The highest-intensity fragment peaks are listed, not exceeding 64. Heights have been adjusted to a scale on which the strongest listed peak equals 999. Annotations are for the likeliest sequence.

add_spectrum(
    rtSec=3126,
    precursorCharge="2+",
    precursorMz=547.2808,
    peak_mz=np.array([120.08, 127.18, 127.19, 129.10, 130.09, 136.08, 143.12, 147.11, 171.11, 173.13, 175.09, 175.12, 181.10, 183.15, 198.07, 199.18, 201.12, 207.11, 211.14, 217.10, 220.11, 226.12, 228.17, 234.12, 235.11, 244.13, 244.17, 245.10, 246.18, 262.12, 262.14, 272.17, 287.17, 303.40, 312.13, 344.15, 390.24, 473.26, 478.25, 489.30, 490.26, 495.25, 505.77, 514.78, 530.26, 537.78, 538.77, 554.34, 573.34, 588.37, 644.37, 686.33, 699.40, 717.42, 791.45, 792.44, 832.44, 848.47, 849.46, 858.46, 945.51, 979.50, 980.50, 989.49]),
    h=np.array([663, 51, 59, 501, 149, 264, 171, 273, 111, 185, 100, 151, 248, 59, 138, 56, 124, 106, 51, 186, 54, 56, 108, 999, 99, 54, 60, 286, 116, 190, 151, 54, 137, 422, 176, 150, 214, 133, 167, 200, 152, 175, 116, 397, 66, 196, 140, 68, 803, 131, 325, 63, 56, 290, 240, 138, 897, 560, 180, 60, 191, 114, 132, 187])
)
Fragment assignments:
ion	m/z
immonium F	120.08
y1-18	129.10
y1-17	130.09
y1	147.11
a2	234.12
y2-18	244.13
b2	262.12
y2	262.14
int. DEV	344.15
y3	390.24
y4	489.30
y8^2	490.26
precursor-17^2	538.77
y5	588.37
y6-18	699.40
y6	717.42
y7	832.44
Likeliest peptide: NFDEVVKDK (confidence 99%)
Elemental formula: C48H76N12O17; Precursor error: +1.7 ppm; Share of listed intensity explained: 40%; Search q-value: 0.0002; Taxon: Stylophora pistillata; Order not shown by the fragments: none

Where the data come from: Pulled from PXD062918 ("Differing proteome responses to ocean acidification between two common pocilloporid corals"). The sample analysed here came from Stylophora pistillata. Sample conditions: material: whole body tissue; treatment: seawater pCO2 ~480 ppm (control); time: 62 days; medium: seawater at 28 C; method: Q Exactive HF, label-free. Digestion of the proteins employed trypsin. The fragments were produced by HCD.